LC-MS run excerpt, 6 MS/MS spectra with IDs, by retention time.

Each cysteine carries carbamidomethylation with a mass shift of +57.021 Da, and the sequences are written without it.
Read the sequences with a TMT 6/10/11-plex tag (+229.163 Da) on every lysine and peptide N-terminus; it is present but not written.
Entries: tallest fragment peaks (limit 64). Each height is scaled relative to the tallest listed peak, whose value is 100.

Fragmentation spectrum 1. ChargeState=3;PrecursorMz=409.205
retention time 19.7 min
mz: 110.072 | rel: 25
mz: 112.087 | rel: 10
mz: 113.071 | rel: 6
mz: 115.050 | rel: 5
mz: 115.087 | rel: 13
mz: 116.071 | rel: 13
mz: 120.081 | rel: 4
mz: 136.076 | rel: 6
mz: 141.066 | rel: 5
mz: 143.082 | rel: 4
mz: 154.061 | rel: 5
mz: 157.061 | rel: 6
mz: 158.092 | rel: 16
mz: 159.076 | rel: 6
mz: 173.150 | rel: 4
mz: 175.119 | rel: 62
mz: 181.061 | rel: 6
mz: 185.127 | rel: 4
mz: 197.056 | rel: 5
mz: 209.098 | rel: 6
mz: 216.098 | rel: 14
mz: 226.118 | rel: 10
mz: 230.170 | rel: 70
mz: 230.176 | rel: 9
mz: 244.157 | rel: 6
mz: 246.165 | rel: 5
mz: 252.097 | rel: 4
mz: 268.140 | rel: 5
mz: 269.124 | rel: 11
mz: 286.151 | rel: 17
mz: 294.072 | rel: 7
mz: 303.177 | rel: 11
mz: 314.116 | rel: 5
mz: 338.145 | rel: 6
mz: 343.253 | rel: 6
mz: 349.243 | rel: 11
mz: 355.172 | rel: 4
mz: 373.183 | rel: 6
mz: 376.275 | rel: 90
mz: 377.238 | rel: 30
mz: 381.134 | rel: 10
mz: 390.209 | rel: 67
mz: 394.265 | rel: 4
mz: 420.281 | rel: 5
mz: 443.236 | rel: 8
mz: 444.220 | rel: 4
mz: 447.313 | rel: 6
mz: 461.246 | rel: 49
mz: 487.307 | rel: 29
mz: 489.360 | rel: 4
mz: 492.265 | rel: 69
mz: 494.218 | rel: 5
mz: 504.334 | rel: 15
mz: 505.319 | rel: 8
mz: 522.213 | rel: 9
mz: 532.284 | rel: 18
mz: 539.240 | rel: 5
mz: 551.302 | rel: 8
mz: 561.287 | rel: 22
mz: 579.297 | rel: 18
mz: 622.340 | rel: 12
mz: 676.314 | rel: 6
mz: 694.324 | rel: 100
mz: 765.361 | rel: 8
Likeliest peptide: FDSDAASQR [secure, 99%]
Annotation:
y_1 +R	175.119
y_2 +Q	303.177
y_3 +S	390.209
y_4 +A	461.246
y_5 +A	532.284
b_1 +F	377.238
b_2 +D	492.265
b_3 +S	579.297
b_4 +D	694.324
b_5 +A	765.361
y_1-NH3	158.092
y_2-NH3	286.151
y_3-NH3	373.183
y_4-H2O	443.236
y_4-NH3	444.220
b_3-H2O	561.287
b_4-H2O	676.314
a_1	349.243
a_3	551.302
internal-AA-CO	115.087
internal-AS-H2O	141.066
internal-AA	143.082
internal-AS	159.076
internal-SQ	216.098
imm(R-NH3)	112.087
imm(F)	120.081
tag ion	230.170

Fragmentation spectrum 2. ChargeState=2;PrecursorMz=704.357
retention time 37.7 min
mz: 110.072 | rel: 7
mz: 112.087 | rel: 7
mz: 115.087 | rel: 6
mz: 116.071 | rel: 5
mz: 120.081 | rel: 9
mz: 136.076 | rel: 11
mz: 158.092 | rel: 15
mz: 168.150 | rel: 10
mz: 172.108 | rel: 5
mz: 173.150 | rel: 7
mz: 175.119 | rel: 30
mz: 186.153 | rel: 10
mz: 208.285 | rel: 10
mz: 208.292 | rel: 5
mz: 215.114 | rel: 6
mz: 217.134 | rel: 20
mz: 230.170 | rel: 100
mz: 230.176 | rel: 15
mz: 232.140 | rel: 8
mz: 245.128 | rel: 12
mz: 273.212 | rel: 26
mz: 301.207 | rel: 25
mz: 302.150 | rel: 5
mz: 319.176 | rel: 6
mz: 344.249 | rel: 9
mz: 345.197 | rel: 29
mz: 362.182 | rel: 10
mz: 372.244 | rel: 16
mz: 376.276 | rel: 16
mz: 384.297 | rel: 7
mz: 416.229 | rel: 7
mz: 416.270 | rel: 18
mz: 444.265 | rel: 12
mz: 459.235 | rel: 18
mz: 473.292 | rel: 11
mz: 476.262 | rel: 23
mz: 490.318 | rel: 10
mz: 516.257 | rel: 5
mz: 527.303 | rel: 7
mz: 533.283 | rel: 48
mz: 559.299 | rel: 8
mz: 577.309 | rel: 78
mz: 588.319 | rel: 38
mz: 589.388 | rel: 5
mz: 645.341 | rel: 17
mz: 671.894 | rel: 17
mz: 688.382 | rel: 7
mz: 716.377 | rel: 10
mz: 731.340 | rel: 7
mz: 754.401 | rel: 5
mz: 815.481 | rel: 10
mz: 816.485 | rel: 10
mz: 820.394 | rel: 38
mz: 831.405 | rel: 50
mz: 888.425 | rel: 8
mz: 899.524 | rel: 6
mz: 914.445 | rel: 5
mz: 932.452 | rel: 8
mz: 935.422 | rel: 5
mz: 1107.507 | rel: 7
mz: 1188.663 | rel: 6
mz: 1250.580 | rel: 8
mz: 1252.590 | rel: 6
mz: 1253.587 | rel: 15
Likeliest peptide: AATDGADTPFGR [secure, 99%]
Annotation:
y_1 +R	175.119
y_2 +G	232.140
y_4 +PF	476.262
y_5 +T	577.309
y_8 +GAD	820.394
y_9 +D	935.422
y_11 +AT	1107.507
b_1 +A	301.207
b_2 +A	372.244
b_3 +T	473.292
b_4 +D	588.319
b_5 +G	645.341
b_6 +A	716.377
b_7 +D	831.405
b_8 +T	932.452
y_1-NH3	158.092
y_2-NH3	215.114
y_3-NH3	362.182
y_4-NH3	459.235
y_5-H2O	559.299
b_8-H2O	914.445
a_1	273.212
a_2	344.249
a_6	688.382
internal-PF-CO	217.134
internal-PF	245.128
internal-PFG	302.150
imm(R-NH3)	112.087
imm(F)	120.081
tag ion	230.170

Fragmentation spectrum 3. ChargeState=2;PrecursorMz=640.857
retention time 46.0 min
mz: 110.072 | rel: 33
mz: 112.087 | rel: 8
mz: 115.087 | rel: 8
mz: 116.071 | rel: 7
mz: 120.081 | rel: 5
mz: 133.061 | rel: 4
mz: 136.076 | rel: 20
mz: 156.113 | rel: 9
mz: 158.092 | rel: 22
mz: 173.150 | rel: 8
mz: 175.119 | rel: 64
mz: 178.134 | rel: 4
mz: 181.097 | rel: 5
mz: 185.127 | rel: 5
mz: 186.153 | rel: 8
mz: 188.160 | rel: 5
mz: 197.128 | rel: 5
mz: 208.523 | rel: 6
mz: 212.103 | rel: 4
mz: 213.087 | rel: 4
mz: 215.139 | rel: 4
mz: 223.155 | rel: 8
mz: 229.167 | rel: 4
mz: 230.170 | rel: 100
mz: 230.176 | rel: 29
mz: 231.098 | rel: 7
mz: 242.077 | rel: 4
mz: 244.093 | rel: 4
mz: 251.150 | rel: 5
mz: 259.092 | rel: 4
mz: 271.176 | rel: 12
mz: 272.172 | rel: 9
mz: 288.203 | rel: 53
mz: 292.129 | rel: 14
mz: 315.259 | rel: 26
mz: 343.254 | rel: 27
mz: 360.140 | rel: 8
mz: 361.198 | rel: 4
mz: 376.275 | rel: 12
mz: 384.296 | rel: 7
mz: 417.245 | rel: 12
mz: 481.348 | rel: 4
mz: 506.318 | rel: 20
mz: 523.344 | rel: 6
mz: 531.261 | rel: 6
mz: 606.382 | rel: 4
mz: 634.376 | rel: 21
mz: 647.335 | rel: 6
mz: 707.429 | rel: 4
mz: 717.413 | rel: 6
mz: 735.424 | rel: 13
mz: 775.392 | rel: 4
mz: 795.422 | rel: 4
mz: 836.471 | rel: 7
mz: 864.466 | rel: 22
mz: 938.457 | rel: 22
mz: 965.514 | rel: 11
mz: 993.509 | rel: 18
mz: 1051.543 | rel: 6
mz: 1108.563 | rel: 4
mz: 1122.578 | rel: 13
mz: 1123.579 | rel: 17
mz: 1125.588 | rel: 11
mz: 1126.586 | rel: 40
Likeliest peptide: IYQTEELR [secure, 99%]
Annotation:
y_1 +R	175.119
y_2 +L	288.203
y_3 +E	417.245
y_5 +TE	647.335
y_6 +Q	775.392
y_7 +Y	938.457
b_1 +I	343.254
b_2 +Y	506.318
b_3 +Q	634.376
b_4 +T	735.424
b_5 +E	864.466
b_6 +E	993.509
y_1-NH3	158.092
y_2-NH3	271.176
b_4-H2O	717.413
a_1	315.259
a_3	606.382
a_4	707.429
a_5	836.471
a_6	965.514
internal-TE-H2O	213.087
internal-TE	231.098
internal-EE	259.092
internal-YQ	292.129
internal-TEE	360.140
imm(R-NH3)	112.087
imm(Y)	136.076
tag ion	230.170

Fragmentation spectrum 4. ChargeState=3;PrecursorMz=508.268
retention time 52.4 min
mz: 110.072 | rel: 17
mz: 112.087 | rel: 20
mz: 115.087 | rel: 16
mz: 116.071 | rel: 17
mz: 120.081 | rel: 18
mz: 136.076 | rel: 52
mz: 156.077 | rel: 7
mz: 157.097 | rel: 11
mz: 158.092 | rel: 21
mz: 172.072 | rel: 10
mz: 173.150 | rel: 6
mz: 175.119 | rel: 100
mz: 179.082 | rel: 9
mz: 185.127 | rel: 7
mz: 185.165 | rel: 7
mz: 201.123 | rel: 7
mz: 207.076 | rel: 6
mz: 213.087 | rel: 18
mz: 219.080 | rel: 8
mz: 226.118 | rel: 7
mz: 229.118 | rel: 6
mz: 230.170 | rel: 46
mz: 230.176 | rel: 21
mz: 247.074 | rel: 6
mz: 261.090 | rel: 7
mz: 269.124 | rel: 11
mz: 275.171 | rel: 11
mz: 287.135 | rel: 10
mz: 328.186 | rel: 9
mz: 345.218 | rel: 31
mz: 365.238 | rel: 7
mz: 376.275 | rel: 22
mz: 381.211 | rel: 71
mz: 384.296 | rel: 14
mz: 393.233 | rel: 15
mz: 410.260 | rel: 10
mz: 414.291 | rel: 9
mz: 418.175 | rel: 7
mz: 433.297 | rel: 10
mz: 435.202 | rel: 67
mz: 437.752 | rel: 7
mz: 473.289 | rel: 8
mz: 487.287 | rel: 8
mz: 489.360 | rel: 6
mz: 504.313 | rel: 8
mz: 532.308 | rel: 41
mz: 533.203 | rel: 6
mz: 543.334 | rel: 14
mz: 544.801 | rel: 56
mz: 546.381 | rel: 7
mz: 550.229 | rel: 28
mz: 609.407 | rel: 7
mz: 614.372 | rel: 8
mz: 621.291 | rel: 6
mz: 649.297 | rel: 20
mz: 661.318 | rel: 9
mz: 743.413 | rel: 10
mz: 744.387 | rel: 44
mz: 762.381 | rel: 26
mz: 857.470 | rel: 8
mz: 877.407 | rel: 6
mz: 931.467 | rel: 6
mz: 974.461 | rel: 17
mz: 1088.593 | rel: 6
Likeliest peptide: YRPDLVDMER [secure, 99%]
Annotation:
y_1 +R	175.119
y_3 +ME	435.202
y_4 +D	550.229
y_5 +V	649.297
y_6 +L	762.381
y_7 +D	877.407
y_8 +P	974.461
b_1 +Y	393.233
b_2^2 +R	275.171
b_4^2 +PD	381.211
b_5^2 +L	437.752
b_6^2 +V	487.287
b_7 +D	1088.593
b_7^2	544.801
y_1-NH3	158.092
y_2-NH3	287.135
y_3-NH3	418.175
y_4-NH3	533.203
b_2-NH3	532.308
b_4-NH3	744.387
b_5-NH3	857.470
a_1	365.238
internal-DL-CO	201.123
internal-PD	213.087
internal-DM-CO	219.080
internal-DL	229.118
internal-DM	247.074
internal-ME	261.090
internal-DLV	328.186
imm(R-NH3)	112.087
imm(Y)	136.076
tag ion	230.170

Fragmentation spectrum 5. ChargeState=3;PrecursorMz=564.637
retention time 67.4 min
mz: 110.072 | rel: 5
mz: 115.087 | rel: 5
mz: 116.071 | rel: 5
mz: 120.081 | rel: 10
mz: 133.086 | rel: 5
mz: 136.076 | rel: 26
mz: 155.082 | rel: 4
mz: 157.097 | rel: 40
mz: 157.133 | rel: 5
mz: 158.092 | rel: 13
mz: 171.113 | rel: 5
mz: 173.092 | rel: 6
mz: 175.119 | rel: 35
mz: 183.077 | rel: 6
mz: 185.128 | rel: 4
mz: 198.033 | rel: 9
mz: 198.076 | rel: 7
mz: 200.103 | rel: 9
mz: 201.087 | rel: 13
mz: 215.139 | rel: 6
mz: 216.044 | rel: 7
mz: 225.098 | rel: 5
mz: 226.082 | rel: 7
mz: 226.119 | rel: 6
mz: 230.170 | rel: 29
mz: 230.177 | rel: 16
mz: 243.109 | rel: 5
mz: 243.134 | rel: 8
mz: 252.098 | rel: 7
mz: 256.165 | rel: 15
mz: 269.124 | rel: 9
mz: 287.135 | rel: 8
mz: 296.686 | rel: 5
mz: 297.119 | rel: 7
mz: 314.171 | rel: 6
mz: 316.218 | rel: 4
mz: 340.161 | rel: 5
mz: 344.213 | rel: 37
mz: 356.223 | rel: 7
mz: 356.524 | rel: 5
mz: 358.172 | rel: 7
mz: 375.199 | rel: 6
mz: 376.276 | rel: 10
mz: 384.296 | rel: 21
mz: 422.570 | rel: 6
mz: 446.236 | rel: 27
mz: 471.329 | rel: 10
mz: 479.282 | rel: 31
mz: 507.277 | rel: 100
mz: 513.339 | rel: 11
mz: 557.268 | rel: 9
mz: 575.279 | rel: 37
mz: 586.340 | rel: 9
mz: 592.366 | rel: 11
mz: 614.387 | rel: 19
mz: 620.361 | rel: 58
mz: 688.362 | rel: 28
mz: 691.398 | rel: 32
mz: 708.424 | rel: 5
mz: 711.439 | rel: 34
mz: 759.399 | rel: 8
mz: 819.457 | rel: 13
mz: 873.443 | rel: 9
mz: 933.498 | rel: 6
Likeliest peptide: NYIAQNAIEAAER [secure, 99%]
Annotation:
y_1 +R	175.119
y_3 +AE	375.199
y_4 +A	446.236
y_5 +E	575.279
y_6 +I	688.362
y_7 +A	759.399
y_8 +N	873.443
b_1 +N	344.213
b_2 +Y	507.277
b_3 +I	620.361
b_4 +A	691.398
b_5 +Q	819.457
b_6 +N	933.498
y_1-NH3	158.092
y_2-NH3	287.135
y_3-NH3	358.172
y_5-H2O	557.268
a_1	316.218
a_2	479.282
a_3	592.366
internal-IA-CO	157.133
internal-EA-CO	173.092
internal-EA-H2O	183.077
internal-IA	185.128
internal-AQ	200.103
internal-EA	201.087
internal-IE-CO	215.139
internal-QN	243.109
internal-IE	243.134
internal-AIE	314.171
imm(Y)	136.076
tag ion	230.170

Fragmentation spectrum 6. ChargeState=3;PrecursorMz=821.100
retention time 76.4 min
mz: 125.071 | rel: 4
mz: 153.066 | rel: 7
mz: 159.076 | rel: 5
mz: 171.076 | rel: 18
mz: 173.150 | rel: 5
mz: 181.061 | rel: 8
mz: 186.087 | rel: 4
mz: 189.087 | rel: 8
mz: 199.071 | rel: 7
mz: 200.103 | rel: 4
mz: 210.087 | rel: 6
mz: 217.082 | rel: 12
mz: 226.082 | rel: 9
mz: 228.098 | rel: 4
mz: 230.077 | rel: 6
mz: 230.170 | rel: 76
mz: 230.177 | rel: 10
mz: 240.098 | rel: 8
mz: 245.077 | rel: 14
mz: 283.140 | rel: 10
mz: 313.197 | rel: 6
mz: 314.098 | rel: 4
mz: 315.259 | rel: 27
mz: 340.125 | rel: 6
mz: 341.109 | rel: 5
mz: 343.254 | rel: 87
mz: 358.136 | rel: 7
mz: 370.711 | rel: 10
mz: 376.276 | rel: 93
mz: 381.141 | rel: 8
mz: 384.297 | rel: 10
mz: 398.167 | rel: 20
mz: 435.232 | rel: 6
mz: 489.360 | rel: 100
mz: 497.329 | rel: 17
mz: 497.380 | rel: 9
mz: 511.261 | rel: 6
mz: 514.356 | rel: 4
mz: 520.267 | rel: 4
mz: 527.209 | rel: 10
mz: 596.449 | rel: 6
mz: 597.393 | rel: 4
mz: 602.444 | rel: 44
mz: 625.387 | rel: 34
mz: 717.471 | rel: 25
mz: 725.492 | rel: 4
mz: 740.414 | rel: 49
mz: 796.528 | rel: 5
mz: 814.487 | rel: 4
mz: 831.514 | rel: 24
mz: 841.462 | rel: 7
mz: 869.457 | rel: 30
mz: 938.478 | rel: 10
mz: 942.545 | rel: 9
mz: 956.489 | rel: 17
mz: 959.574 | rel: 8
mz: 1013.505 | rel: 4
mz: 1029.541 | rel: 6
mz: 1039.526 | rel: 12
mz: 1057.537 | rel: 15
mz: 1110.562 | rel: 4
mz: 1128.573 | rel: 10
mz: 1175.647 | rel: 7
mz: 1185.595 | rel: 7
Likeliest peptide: LPGQDESTAGTSEQNDILK [secure, 99%]
Annotation:
y_1 +K	376.276
y_2 +L	489.360
y_3 +I	602.444
y_4 +D	717.471
y_5 +N	831.514
y_6 +Q	959.574
y_8 +SE	1175.647
b_1 +L	343.254
b_3 +PG	497.329
b_4 +Q	625.387
b_5 +D	740.414
b_6 +E	869.457
b_7 +S	956.489
b_8 +T	1057.537
b_9 +A	1128.573
b_10 +G	1185.595
y_5-NH3	814.487
y_6-NH3	942.545
b_7-H2O	938.478
b_8-H2O	1039.526
b_9-H2O	1110.562
a_1	315.259
a_4	597.393
a_6	841.462
a_8	1029.541
internal-GT	159.076
internal-ST-H2O	171.076
internal-GQ	186.087
internal-ST	189.087
internal-ES-H2O	199.071
internal-ES	217.082
internal-ND	230.077
internal-DE	245.077
internal-PGQ	283.140
internal-QND	358.136
internal-PGQD	398.167
internal-PGQDE	527.209
tag ion	230.170

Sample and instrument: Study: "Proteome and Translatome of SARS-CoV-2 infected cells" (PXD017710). This sample is of Homo sapiens origin. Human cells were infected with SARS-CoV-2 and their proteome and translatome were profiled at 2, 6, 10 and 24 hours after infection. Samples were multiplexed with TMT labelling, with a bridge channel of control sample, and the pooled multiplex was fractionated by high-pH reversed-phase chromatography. The sample: run type: fraction series; material: cells; fraction: 2. Digestion enzyme: trypsin. Acquisition details: instrument Q Exactive HF, fragmentation HCD.